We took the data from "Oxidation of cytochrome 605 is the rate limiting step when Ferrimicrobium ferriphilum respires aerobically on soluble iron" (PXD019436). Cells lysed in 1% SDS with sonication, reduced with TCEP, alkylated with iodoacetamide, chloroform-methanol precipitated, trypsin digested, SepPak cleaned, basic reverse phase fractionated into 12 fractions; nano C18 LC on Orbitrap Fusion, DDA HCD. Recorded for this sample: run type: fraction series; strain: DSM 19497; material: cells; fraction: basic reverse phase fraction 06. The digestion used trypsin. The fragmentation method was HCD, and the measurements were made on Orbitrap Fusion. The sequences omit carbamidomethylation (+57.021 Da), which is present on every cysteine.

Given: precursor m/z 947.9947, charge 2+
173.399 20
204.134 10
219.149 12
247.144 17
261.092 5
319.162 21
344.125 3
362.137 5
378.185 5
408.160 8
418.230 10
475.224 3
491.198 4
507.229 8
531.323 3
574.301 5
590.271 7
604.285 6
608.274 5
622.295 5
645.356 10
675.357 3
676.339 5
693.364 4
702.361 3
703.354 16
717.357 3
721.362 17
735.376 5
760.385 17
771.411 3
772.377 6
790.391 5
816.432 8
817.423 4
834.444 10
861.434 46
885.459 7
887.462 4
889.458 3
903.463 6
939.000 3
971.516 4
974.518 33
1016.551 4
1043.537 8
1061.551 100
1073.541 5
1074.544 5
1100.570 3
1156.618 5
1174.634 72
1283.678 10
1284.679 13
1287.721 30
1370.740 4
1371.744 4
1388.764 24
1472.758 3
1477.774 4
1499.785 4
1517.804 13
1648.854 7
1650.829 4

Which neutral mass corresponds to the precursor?
Applying (m/z − 1.00728) × 2 yields 1893.975 Da.

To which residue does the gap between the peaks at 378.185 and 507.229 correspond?
Between the peaks lies a gap of 129.044, matching glutamate (E), for which the residue mass is 129.043.

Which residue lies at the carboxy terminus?
It is lysine (K).

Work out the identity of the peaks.
204.134 y2 +GK, 319.162 y3 +D, 418.230 y4 +V, 645.356 y6 +NL, 760.385 y7 +D, 861.434 y8 +T, 974.518 y9 +L, 1061.551 y10 +S, 1174.634 y11 +L, 1287.721 y12 +L, 1388.764 y13 +T, 1517.804 y14 +E, 1648.854 y15 +M, 247.144 b2 +VF, 378.185 b3 +M, 507.229 b4 +E, 608.274 b5 +T, 721.362 b6 +L, 834.444 b7 +L, 1477.774 b13, 1043.537 y10-H2O, 1156.618 y11-H2O, 1370.740 y13-H2O, 1371.744 y13-NH3, 1499.785 y14-H2O, 889.458 y16-H2O²⁺, 590.271 b5-H2O, 703.354 b6-H2O, 816.432 b7-H2O, 903.463 b8-H2O, 1016.551 b9-H2O, 219.149 a2, 693.364 a6, 939.000 prec-H2O²⁺, 261.092 internal ME, 344.125 internal MET-H2O, 362.137 internal MET, 408.160 internal FME, 475.224 internal METL

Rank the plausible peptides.
VFMETLLSLTDNLVDGK
How sure: almost certain

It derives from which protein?
NAD-specific glutamate dehydrogenase (gdhB, A0A0D8FYP6), residues 849 to 865.

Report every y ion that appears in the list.
y2, y3, y4, y6, y7, y8, y9, y10, y11, y12, y13, y14 and y15.

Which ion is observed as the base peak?
What appears at m/z 1061.551 is y10, namely the last 10 residues (SLTDNLVDGK), charge 1+.